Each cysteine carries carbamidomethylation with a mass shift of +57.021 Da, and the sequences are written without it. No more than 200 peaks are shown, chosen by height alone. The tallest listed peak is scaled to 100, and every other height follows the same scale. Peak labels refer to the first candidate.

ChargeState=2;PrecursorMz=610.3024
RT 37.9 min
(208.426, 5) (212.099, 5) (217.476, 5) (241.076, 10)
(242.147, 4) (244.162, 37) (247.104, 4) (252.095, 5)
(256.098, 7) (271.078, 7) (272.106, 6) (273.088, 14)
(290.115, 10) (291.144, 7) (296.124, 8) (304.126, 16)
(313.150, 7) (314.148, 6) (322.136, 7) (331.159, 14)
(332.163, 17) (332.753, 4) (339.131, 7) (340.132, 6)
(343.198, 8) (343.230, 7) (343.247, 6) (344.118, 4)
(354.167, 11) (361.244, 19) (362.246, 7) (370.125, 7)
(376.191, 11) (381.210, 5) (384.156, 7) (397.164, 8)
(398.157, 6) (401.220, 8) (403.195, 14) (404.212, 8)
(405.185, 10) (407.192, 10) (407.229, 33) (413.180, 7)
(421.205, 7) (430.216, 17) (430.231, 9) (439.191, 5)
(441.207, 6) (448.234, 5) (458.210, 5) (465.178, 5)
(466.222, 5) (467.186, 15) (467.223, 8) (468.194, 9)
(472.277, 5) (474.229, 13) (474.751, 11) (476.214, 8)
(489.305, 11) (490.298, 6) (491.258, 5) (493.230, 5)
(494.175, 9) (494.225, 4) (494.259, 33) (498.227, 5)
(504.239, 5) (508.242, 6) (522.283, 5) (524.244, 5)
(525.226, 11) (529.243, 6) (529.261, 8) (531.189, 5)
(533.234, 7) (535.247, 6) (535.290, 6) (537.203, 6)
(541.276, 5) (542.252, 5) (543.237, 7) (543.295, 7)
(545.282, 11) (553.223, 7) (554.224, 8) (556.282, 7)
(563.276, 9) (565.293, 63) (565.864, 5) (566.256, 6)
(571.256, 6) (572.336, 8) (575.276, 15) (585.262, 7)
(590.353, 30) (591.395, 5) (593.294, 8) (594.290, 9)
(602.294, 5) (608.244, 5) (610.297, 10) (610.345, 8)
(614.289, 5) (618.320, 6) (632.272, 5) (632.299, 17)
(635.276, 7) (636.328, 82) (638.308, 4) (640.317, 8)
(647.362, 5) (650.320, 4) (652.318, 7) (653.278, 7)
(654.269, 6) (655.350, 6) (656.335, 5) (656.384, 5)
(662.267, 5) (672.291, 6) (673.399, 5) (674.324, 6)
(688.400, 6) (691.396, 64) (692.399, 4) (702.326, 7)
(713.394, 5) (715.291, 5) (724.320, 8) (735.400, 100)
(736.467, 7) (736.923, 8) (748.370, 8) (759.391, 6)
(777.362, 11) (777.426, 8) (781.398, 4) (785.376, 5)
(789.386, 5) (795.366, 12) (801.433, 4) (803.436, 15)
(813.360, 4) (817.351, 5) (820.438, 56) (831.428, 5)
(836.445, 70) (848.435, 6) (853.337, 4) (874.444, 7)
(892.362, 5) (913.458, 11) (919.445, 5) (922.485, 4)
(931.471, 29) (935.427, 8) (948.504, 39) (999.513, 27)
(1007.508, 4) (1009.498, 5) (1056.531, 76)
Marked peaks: y2 +PK = 244.162 | y3 +Y = 407.229 | y4 +S = 494.259 | y5 +A = 565.293 | y6 +A = 636.328 | y7 +V = 735.400 | y8 +T = 836.445 | y9 +Y = 999.513 | y10 +G = 1056.531 | b3 +YGY = 384.156 | b8 = 813.360 | y6-H2O = 618.320 | y9-H2O^2 = 491.258 | b4-H2O = 467.186 | b5-H2O = 566.256 | b8-H2O = 795.366 | a8 = 785.376 | prec^2 = 610.297 | internal VAA = 242.147 | internal GYT-H2O = 304.126 | internal GYT = 322.136 | internal TVAA = 343.198 | internal GYTV = 421.205 | b4-H2O iso1 = 468.194
Proposed peptide: YGYTVAASYPK - 0.99
Elemental formula: C58H82N12O17 | Matched intensity: 35% | Order not shown by the fragments: P10-K11

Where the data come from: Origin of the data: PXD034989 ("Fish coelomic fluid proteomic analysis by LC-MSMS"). Enzyme: trypsin. The instrument was timsTOF Pro.